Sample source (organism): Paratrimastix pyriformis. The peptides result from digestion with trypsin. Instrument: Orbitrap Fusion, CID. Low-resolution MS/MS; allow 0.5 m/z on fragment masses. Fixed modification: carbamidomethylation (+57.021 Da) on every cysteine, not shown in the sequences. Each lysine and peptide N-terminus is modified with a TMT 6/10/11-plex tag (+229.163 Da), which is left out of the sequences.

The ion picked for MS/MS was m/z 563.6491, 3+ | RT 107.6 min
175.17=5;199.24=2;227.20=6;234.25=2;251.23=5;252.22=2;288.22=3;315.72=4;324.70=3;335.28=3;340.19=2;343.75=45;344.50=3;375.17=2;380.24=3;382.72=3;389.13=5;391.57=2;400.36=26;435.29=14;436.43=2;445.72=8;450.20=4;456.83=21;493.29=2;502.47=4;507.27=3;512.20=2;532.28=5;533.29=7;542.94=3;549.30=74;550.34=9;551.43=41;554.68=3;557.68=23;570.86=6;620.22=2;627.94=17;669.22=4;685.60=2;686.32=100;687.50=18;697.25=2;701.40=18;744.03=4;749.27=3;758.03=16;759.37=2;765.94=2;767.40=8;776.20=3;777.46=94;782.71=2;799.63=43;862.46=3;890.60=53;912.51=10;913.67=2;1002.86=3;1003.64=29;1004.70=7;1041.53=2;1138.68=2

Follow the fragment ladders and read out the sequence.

A neutral mass of 1687.925 Da follows from the precursor at m/z 563.6491 with charge 3+.

The y series is read from the C-terminus and starts from water plus a proton (19.018):
y1 175.17: +156.15 = R
y2 288.22: +113.05 = L/I
y3 435.29: +147.07 = F
y4 549.30: +114.01 = N
y5 686.32: +137.02 = H
y6 799.63: +113.31 = L/I
y7 912.51: +112.88 = L/I
y9 1138.68: +226.17 = tentatively E + P, or L/I + L/I, order unknown
Beyond the last y ion, up to the whole peptide (MH+): 550.25 = an unread stretch

Start at 1.007 (a proton) and follow the b series from the N-terminus:
b2 450.20: +449.19 = tentatively G + Y, after taking off the terminal +229.16, order unknown
b3 551.43: +101.23 = T
b5 777.46: +226.03 = tentatively E + P, or L/I + L/I, order unknown
b6 890.60: +113.14 = L/I
b7 1003.64: +113.04 = L/I

From these steps alone: <449.19>T<226.03>LLHNFLR. Read L as L or I.

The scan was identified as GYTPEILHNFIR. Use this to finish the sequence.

449.19: [TMT6plex]-GY, 449.248 by calculation
226.03: PE, 226.095 by calculation
Calculated mass 1687.925 Da; observed 1687.925 Da.

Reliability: 99%
Matched peaks: y5 686.32, b5 777.46, y4 549.30, b6 890.60, y5++ 343.75, y6 799.63, b3 551.43, b7 1003.64, y6++ 400.36, parent-H2O+++ 557.68, y7++ 456.83, y5 iso1 687.50, b10++ 701.40, b9++ 627.94, b11++ 758.03, y3 435.29, y7 912.51, y4 iso1 550.34, b6++ 445.72, b7 iso1 1004.70, b3-H2O 533.29, b8++ 570.86, y1 175.17, y4-NH3 532.28, b2 450.20, b7++ 502.47, y2 288.22, y3 iso1 436.43, y7 iso1 913.67, y9 1138.68